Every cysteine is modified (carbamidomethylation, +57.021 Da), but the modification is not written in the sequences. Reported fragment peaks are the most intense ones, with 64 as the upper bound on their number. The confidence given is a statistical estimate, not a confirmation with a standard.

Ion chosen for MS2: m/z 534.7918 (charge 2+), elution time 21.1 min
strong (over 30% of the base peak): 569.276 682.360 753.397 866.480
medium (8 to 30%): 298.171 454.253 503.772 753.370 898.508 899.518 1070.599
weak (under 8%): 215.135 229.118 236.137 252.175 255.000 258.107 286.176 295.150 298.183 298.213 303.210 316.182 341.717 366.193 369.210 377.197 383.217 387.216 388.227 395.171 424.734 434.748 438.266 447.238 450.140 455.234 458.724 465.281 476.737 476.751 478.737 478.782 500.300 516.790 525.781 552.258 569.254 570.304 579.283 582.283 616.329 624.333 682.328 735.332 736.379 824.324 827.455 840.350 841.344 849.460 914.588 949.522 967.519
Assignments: 383.217 (y3+ +AHR), 569.276 (y5+ +GE), 682.360 (y6+ +I), 967.519 (y9+ +IAT), 286.176 (b3+ +TIA), 387.216 (b4+ +T), 500.300 (b5+ +I), 295.150 (y2-NH3+), 366.193 (y3-NH3+), 552.258 (y5-NH3+), 949.522 (y9-H2O+), 369.210 (b4-H2O+), 525.781 (prec-H2O++), 258.107 (internal GEA)
Likeliest peptide: TIATIGEAHR
P(correct): 99%
Mass error: -3.1 ppm | Matched intensity: 35% | Cleavages seen: 5 of 9 | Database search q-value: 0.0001 | Organism: Caulobacter vibrioides | Order taken from the database: I2-A3, G6-E7, A8-R10

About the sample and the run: The sample was obtained from Caulobacter vibrioides NA1000. Sample details: strain: NA1000; medium: PYE. Protease for the digest: trypsin. Instrument = timsTOF Pro.